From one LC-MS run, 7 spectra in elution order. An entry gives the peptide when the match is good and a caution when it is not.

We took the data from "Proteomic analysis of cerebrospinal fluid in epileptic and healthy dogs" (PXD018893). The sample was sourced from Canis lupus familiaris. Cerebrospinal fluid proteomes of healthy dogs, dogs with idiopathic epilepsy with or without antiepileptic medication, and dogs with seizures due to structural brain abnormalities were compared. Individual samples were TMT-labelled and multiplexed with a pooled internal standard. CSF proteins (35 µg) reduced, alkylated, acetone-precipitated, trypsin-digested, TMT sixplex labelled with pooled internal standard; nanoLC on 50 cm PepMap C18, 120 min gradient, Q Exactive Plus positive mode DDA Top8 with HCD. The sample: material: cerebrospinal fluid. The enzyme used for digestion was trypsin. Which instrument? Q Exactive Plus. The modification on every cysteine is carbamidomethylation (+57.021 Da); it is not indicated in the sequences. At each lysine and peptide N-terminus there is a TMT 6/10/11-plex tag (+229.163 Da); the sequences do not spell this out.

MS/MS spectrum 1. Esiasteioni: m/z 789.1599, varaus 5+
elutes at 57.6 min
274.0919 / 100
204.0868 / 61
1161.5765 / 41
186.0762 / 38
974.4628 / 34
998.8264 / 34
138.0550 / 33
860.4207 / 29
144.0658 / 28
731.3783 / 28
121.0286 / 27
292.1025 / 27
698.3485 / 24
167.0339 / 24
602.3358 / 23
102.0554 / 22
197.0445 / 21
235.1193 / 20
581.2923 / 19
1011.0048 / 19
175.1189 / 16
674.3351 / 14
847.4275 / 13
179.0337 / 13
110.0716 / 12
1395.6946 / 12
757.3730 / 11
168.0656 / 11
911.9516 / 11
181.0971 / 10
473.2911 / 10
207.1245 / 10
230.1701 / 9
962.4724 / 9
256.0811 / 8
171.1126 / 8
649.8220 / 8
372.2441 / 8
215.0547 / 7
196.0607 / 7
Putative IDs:
  AATEEENPTEALNPHPSLGHQETHR with O-linked sugar of composition HexNAc1Hex1NeuAc2 (+947.323 Da); the site is not settled - very likely
Fragment assignments: 102.0554 [imm(E)] | 110.0716 [imm(H)] | 138.0550 [HexNAc fragment] | 144.0658 [HexNAc fragment] | 168.0656 [HexNAc-2H2O] | 171.1126 [internal-LG] | 175.1189 [y1+] | 186.0762 [HexNAc-H2O] | 204.0868 [HexNAc] | 207.1245 [internal-PH-CO] | 230.1701 [intact tag] | 235.1193 [internal-PH] | 274.0919 [NeuAc-H2O] | 292.1025 [NeuAc] | 372.2441 [b2+] | 473.2911 [b3+] | 581.2923 [y10++] | 602.3358 [b4+] | 649.8220 [y11++] | 674.3351 [y18+++] | 698.3485 [y12++] | 731.3783 [b5+] | 847.4275 [y15++] | 860.4207 [b6+] | 911.9516 [y16++] | 962.4724 [y17++] | 974.4628 [b7+] | 998.8264 [Y0+++] | 1011.0048 [y18++] | 1161.5765 [y10+] | 1395.6946 [y12+]

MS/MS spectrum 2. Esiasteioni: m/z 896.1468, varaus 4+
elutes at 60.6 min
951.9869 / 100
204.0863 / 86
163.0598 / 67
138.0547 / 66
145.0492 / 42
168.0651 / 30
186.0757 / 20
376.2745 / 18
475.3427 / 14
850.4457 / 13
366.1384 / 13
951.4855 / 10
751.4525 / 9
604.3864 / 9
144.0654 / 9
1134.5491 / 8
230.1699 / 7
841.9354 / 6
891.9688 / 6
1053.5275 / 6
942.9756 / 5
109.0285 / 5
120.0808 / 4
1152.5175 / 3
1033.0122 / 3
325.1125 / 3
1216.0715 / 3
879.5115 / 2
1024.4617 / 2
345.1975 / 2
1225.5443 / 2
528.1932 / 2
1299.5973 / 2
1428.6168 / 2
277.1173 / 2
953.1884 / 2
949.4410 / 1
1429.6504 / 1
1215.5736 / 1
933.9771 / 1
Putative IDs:
  DSNSSTQFEVK with an N-glycan of about 1882 Da, composition not settled - very likely
Fragment assignments: 120.0808 [imm(F)] | 138.0547 [HexNAc fragment] | 144.0654 [HexNAc fragment] | 168.0651 [HexNAc-2H2O] | 186.0757 [HexNAc-H2O] | 204.0863 [HexNAc] | 230.1699 [intact tag] | 277.1173 [internal-FE] | 345.1975 [b1+] | 366.1384 [HexHexNAc] | 376.2745 [y1+] | 475.3427 [y2+] | 528.1932 [Hex2HexNAc] | 604.3864 [y3+] | 751.4525 [y4+] | 850.4457 [Y0++] | 879.5115 [y5+] | 949.4410 [b7+] | 951.9869 [Y1++] | 1053.5275 [Y2++] | 1134.5491 [Y3++] | 1215.5736 [Y4++] | 1216.0715 [Y4++ 13C] | 1225.5443 [b9+]

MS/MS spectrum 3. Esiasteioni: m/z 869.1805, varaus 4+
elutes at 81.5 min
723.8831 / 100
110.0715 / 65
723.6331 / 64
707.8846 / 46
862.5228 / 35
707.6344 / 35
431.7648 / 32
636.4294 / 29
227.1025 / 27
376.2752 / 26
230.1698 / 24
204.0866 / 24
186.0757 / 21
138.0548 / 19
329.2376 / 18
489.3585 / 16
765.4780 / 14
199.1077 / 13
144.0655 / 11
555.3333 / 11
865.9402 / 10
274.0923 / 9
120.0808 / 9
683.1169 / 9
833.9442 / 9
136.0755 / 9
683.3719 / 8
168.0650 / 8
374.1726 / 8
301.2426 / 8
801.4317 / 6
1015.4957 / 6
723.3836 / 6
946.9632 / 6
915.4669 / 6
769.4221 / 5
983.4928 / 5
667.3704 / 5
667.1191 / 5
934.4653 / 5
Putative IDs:
  VPEARPSSM(+15.99)VVEHPEFLK, carrying O-linked sugar of composition HexNAc1Hex1NeuAc2 (+947.323 Da) at an undetermined site - very likely
Fragment assignments: 110.0715 [imm(H)] | 120.0808 [imm(F)] | 138.0548 [HexNAc fragment] | 144.0655 [HexNAc fragment] | 168.0650 [HexNAc-2H2O] | 186.0757 [HexNAc-H2O] | 199.1077 [internal-PE-CO] | 204.0866 [HexNAc] | 227.1025 [internal-PE] | 230.1698 [intact tag] | 274.0923 [NeuAc-H2O] | 301.2426 [a1+] | 329.2376 [b1+] | 374.1726 [internal-PEF] | 376.2752 [y1+] | 431.7648 [y5++] | 489.3585 [y2+] | 555.3333 [b3+] | 636.4294 [y3+] | 683.1169 [Y1++++] | 683.3719 [Y1++++ 13C] | 862.5228 [y5+]

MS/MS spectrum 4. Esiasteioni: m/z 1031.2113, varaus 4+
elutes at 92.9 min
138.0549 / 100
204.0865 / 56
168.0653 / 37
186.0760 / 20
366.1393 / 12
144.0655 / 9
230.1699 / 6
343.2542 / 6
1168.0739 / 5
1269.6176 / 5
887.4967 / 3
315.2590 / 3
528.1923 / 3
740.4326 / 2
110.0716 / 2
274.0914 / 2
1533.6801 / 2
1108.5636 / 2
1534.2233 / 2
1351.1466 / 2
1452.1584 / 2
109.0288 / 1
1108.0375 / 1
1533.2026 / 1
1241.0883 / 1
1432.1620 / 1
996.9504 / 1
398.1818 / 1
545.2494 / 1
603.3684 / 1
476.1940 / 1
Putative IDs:
  IPYHFPIEFPEEDNR, glycosylated (about 1988 Da of glycan, composition uncertain), taking the precursor as the M+2 isotope peak - very likely
Fragment assignments: 110.0716 [imm(H)] | 138.0549 [HexNAc fragment] | 144.0655 [HexNAc fragment] | 168.0653 [HexNAc-2H2O] | 186.0760 [HexNAc-H2O] | 204.0865 [HexNAc] | 230.1699 [intact tag] | 315.2590 [a1+] | 343.2542 [b1+] | 366.1393 [HexHexNAc] | 398.1818 [internal-PYH] | 528.1923 [Hex2HexNAc] | 545.2494 [internal-PYHF] | 603.3684 [b3+] | 740.4326 [b4+] | 887.4967 [b5+] | 1168.0739 [Y1++] | 1269.6176 [Y2++]

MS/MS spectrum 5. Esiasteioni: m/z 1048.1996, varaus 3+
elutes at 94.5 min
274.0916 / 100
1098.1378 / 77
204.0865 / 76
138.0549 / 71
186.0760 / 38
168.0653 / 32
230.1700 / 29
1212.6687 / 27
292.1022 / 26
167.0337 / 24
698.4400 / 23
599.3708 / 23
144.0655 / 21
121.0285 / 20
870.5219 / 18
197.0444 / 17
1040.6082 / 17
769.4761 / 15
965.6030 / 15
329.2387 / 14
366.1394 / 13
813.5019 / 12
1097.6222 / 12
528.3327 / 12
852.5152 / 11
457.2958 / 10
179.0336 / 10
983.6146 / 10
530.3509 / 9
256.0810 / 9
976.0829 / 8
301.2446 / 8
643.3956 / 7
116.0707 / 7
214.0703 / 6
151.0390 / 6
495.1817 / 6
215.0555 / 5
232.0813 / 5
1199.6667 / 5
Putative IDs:
  VQAAVATIPTSKPVEEP and O-linked sugar of composition HexNAc1Hex1NeuAc2 (+947.323 Da), position not fixed by the fragments - very likely
Fragment assignments: 116.0707 [y1+] | 138.0549 [HexNAc fragment] | 144.0655 [HexNAc fragment] | 168.0653 [HexNAc-2H2O] | 186.0760 [HexNAc-H2O] | 204.0865 [HexNAc] | 230.1700 [intact tag] | 274.0916 [NeuAc-H2O] | 292.1022 [NeuAc] | 301.2446 [a1+] | 329.2387 [b1+] | 366.1394 [HexHexNAc] | 457.2958 [b2+] | 528.3327 [b3+] | 599.3708 [b4+] | 643.3956 [internal-PTSK] | 698.4400 [b5+] | 769.4761 [b6+] | 813.5019 [b12++] | 852.5152 [b7-H2O+] | 870.5219 [b7+] | 965.6030 [b8-H2O+] | 976.0829 [b15++] | 983.6146 [b8+] | 1040.6082 [b16++] | 1098.1378 [Y0++] | 1199.6667 [Y1++] | 1212.6687 [y9+]

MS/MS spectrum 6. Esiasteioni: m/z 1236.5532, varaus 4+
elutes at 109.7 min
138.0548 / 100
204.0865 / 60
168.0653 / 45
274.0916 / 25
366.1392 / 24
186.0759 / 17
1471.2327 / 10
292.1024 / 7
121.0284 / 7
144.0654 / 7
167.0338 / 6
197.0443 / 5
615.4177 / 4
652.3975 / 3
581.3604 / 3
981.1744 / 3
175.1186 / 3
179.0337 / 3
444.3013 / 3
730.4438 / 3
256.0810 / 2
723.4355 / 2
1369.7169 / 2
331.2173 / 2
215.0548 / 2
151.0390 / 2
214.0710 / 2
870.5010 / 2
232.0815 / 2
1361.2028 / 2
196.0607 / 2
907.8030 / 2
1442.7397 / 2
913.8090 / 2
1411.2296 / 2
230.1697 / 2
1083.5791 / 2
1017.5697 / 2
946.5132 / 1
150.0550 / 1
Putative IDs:
  TIHAAFFYFDVN(+2204.77)HTDDTILLR - very likely
Bonds covered: 13 of 20
Fragment assignments: 138.0548 [HexNAc fragment] | 144.0654 [HexNAc fragment] | 168.0653 [HexNAc-2H2O] | 175.1186 [y1+] | 186.0759 [HexNAc-H2O] | 204.0865 [HexNAc] | 230.1697 [intact tag] | 274.0916 [NeuAc-H2O] | 292.1024 [NeuAc] | 331.2173 [b1+] | 366.1392 [HexHexNAc] | 444.3013 [b2+] | 581.3604 [b3+] | 615.4177 [y5+] | 652.3975 [b4+] | 723.4355 [b5+] | 730.4438 [y6+] | 870.5010 [b6+] | 946.5132 [y8+] | 981.1744 [Y1+++] | 1017.5697 [b7+] | 1083.5791 [y9+] | 1369.7169 [Y0++] | 1442.7397 [b10+]

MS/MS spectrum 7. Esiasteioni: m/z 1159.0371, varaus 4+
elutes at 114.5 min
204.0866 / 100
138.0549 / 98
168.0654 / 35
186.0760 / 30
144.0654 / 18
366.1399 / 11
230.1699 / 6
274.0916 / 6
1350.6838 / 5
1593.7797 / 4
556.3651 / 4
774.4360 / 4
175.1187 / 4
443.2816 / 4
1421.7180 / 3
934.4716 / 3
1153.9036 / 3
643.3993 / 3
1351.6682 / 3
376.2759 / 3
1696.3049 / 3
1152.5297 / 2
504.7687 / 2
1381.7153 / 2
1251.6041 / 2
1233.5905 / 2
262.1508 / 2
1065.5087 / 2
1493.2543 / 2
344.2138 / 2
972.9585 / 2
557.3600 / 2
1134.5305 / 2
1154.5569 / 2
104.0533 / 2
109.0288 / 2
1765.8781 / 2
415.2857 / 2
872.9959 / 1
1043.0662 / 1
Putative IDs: unassigned